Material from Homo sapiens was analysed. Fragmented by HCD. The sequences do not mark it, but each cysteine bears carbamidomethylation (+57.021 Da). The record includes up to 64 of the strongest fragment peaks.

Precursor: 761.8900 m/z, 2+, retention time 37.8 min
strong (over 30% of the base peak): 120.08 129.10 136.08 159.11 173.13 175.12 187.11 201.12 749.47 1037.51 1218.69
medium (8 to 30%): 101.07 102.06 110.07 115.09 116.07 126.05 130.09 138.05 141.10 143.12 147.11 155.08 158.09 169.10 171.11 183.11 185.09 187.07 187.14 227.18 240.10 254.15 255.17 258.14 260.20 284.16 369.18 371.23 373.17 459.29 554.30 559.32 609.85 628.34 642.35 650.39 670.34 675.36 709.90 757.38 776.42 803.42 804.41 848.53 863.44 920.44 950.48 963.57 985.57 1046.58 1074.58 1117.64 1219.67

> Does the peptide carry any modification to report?
The answer is no.

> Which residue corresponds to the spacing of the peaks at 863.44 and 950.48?
The two peaks differ by 87.04; this matches serine (S), residue mass 87.03.

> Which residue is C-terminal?
K, lysine.

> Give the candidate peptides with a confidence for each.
{"SVEGLSSSTTDAQLK": "90%"}

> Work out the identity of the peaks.
  147.11 y1
  260.20 y2
  459.29 y4
  675.36 y6
  776.42 y7
  863.44 y8
  950.48 y9
  1037.51 y10
  187.11 b2
  373.17 b4
  129.10 y1-H2O
  130.09 y1-NH3
  371.23 y3-NH3
  169.10 b2-H2O
  159.11 a2
  258.14 GLS internal
  101.07 imm(Q)
  102.06 imm(E)